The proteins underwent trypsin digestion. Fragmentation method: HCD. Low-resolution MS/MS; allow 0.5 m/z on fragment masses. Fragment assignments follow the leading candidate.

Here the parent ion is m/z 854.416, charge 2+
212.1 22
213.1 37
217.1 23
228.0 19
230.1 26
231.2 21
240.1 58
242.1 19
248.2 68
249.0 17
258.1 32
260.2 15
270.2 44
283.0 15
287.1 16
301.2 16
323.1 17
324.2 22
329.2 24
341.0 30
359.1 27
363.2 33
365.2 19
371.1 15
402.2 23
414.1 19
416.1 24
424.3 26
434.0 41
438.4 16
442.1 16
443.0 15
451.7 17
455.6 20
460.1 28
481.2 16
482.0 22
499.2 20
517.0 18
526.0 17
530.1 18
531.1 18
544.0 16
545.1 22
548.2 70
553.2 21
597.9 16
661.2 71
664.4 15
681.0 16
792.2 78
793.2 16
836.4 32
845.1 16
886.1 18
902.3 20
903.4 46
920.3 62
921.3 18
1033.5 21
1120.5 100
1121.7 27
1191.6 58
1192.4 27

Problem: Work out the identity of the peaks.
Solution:
- 248.2: y2 +TK
- 363.2: y3 +D
- 434.0: y4 +A
- 548.2: y5 +N
- 661.2: y6 +L
- 792.2: y7 +M
- 920.3: y8 +Q
- 1033.5: y9 +I
- 1120.5: y10 +S
- 1191.6: y11 +A
- 416.1: b4
- 230.1: y2-18
- 903.4: y8-17
- 270.2: b3-18
- 499.2: b5-18
- 260.2: a3
- 793.2: y7 isotope
- 921.3: y8 isotope
- 1121.7: y10 isotope

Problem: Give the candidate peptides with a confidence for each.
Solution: {"GTEQTASIQMLNADTK": "secure, 99%"}

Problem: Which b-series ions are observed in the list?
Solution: b4.

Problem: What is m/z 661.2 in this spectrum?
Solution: The ion y6 gives the peak at m/z 661.2; it corresponds to the last 6 residues (LNADTK), charge 1+.

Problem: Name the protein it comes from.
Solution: Uncharacterized protein YdjN (ydjN, O34353), residues 251 to 266.

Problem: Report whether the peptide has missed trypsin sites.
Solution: Missed cleavages: none.